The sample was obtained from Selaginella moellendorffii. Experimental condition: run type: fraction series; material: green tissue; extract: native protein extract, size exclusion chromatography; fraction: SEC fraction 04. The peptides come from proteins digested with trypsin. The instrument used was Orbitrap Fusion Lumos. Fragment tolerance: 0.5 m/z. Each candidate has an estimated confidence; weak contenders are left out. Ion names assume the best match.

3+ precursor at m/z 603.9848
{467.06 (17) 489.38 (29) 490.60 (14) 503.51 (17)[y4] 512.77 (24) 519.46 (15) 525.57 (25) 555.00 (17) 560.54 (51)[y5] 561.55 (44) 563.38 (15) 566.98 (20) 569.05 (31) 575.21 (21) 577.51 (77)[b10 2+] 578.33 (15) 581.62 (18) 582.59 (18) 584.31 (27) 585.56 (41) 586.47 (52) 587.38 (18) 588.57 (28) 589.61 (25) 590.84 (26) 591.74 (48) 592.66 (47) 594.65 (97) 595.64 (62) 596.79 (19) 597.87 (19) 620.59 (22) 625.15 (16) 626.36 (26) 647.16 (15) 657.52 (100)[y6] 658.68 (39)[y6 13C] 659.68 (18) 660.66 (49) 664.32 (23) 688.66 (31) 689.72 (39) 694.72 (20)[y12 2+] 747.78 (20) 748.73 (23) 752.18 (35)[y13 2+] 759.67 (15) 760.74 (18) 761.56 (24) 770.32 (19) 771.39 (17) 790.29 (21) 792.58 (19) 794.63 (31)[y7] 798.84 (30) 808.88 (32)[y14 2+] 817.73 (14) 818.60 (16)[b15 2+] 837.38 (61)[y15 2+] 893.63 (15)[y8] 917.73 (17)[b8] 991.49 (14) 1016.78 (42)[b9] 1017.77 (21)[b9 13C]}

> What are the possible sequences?
HGIDAIYFVHPGLQSR (0.99)

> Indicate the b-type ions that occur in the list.
b8, b9, b10 and b15.